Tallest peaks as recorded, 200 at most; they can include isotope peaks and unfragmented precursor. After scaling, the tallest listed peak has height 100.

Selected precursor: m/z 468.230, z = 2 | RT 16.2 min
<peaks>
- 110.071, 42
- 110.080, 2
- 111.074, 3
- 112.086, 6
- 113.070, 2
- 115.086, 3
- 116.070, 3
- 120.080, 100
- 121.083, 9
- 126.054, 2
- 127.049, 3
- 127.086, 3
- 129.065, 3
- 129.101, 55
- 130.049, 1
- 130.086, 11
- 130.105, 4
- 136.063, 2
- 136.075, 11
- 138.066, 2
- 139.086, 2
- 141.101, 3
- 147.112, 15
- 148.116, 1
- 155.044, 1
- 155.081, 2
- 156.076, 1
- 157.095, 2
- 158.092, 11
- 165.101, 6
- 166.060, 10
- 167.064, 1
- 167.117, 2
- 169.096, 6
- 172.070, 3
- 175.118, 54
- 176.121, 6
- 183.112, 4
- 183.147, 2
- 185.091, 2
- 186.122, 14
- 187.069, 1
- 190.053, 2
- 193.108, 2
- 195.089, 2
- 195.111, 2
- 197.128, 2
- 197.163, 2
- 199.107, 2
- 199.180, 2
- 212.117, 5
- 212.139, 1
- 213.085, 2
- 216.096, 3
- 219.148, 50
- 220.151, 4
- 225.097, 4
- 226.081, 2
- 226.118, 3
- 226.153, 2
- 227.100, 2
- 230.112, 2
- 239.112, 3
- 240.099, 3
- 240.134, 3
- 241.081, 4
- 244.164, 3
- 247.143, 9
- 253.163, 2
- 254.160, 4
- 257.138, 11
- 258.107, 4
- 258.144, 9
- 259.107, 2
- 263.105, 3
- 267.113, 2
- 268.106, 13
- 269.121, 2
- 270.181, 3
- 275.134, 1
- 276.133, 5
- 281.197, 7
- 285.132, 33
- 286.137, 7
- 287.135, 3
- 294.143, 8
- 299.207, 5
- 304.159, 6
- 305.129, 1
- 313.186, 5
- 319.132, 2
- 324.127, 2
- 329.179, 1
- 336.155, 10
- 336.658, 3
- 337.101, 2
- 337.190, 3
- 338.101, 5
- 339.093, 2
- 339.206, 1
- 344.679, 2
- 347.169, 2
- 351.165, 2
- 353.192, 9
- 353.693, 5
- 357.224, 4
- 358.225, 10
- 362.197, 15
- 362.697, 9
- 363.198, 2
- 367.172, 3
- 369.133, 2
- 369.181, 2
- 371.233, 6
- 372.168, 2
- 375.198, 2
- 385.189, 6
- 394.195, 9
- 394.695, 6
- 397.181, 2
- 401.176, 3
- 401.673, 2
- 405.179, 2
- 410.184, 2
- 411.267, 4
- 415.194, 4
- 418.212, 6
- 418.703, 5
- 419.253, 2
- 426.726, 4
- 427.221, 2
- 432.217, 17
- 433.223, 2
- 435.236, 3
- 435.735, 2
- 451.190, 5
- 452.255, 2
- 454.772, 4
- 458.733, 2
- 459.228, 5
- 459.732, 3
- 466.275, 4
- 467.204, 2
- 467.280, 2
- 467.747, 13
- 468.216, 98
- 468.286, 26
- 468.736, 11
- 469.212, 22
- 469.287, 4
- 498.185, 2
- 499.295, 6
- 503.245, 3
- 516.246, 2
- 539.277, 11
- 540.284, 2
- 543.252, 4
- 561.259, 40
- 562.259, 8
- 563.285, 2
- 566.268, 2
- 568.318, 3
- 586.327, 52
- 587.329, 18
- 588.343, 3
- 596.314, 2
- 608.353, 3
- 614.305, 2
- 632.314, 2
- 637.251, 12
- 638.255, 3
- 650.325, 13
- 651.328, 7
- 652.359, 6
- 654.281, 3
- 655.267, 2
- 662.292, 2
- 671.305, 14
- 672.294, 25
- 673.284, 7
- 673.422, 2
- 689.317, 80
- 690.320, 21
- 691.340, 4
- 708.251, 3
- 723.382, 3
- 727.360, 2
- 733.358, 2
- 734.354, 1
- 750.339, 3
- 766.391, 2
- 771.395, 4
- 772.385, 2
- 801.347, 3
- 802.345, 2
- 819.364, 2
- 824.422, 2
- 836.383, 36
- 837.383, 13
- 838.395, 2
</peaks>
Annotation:
112.086,Imm-R-NH3
120.080,Imm-F
121.083,Imm-F M+1
158.092,y1-NH3
175.118,y1
176.121,y1 M+1
219.148,a2
220.151,a2 M+1
230.112,internal-QE-CO
247.143,b2
258.107,internal-QE
276.133,internal-FQ
287.135,y2-NH3
304.159,y2
336.155,y5-H2O^2+
336.658,y5-H2O^2+ M+1
375.198,b3
410.184,y6-NH3^2+
415.194,y3-NH3
432.217,y3
433.223,y3 M+1
459.228,p-H2O^2+
459.732,p-H2O^2+ M+1
543.252,y4-H2O
561.259,y4
562.259,y4 M+1
671.305,y5-H2O
672.294,y5-NH3
689.317,y5
690.320,y5 M+1
819.364,y6-NH3
836.383,y6
837.383,y6 M+1
First choice: VFQEQER 0.99
Modified residues: none; Elemental formula: C40H62N12O14; Calculated monoisotopic mass: 934.4508 Da; Intensity explained: 37%; Cleavages seen: 6 of 6; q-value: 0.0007; Protein: Nuclear factor related to kappa-B-binding protein (NFRKB, Q6P4R8); Position in protein: 520-526; Order not fixed by the main ion series: none

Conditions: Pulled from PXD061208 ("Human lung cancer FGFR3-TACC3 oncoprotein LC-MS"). The sample was obtained from Homo sapiens. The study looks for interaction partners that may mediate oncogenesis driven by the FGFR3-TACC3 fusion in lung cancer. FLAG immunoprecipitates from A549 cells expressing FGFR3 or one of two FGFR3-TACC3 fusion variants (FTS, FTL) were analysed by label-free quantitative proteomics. Recorded for this sample: strain: A549; material: cell lysate immunoprecipitate; extract: anti-FLAG immunoprecipitation. The peptides come from proteins digested with trypsin. Instrument: Orbitrap Exploris 480; fragmentation: HCD.